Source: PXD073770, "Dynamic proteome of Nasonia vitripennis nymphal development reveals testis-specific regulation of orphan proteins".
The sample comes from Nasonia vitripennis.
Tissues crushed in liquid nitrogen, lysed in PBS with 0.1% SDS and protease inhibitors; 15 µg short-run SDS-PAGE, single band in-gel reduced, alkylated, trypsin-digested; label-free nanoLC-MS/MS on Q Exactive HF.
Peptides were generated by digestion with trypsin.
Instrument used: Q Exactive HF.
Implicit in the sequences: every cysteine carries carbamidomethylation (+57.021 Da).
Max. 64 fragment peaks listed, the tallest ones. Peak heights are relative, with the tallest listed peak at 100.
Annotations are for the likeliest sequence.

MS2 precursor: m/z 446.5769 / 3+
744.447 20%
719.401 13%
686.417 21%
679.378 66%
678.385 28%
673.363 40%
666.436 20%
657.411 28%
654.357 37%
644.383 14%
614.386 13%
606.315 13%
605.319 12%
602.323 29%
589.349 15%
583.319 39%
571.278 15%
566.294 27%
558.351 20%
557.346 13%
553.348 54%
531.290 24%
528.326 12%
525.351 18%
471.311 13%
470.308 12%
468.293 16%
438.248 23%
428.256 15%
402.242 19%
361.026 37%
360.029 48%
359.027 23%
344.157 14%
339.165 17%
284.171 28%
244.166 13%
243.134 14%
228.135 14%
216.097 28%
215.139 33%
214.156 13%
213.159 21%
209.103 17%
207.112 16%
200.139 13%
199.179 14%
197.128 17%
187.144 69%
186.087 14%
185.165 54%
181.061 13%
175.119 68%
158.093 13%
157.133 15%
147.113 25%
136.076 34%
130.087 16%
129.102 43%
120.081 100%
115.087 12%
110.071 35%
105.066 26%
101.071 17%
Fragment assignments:
  147.11 y1
  284.17 y2
  468.29 y4
  583.32 y5
  654.36 y6
  216.10 b2
  344.16 b3
  571.28 b5
  129.10 y1-18
  130.09 y1-17
  566.29 y5-17
  101.07 Q immonium
  110.07 H immonium
Proposed peptides:
  SQQLNLADALHK: almost certain
Modifications: none
Formula: C57H96N18O19
Precursor error: -0.8 ppm
Intensity explained: 21%
Stretches of unproven order: S1-Q2, L4-N5, A9-L10
Probably co-isolated: VRPSIIAAELNR [z=3] - y1 175.12, y3 402.24, y4 531.29, b5 553.35, y5 602.32, y6 673.36